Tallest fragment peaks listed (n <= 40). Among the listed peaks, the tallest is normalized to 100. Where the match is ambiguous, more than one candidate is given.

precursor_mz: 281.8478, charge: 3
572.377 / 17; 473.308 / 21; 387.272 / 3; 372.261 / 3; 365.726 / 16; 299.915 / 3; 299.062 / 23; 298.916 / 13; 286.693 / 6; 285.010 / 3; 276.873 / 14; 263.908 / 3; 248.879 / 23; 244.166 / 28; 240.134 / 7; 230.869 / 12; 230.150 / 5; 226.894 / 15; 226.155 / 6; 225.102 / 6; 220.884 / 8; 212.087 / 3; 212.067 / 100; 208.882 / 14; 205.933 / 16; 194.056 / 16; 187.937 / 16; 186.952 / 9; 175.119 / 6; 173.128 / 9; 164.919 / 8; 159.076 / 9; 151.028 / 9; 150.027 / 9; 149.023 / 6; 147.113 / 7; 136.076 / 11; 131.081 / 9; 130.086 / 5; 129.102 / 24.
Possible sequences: {"IGTVTKPK": "99%"}
Precursor mass error: -1.2 ppm
Intensity explained: 26%
Bond coverage: 6 of 7
Precursor neutral mass: 842.522 Da
Residues whose order the peaks leave open: G2-T3
Fragment matches:
572.377 / 17 y5; 473.308 / 21 y4; 387.272 / 3 none; 372.261 / 3 y3; 365.726 / 16 y7(2+); 299.915 / 3 none; 299.062 / 23 none; 298.916 / 13 none; 286.693 / 6 y5(2+); 285.010 / 3 none; 276.873 / 14 none; 263.908 / 3 none; 248.879 / 23 none; 244.166 / 28 y2; 240.134 / 7 none; 230.869 / 12 none; 230.150 / 5 none; 226.894 / 15 none; 226.155 / 6 y2-H2O; 225.102 / 6 none; 220.884 / 8 none; 212.087 / 3 none; 212.067 / 100 none; 208.882 / 14 none; 205.933 / 16 none; 194.056 / 16 none; 187.937 / 16 none; 186.952 / 9 none; 175.119 / 6 none; 173.128 / 9 none; 164.919 / 8 none; 159.076 / 9 none; 151.028 / 9 none; 150.027 / 9 none; 149.023 / 6 none; 147.113 / 7 y1; 136.076 / 11 none; 131.081 / 9 none; 130.086 / 5 y1-NH3; 129.102 / 24 y1-H2O.

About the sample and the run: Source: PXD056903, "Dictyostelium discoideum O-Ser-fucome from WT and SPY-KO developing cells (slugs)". The biological source of the sample is Dictyostelium discoideum. The sample: strain: AX3; genotype: wild type; treatment: immunoprecipitation with anti-O-Ser-fucose antibody; extract: anti-FOS immunoprecipitate. Proteins were cut into peptides with trypsin. For these measurements the instrument was Q Exactive Plus and fragmentation was done by HCD.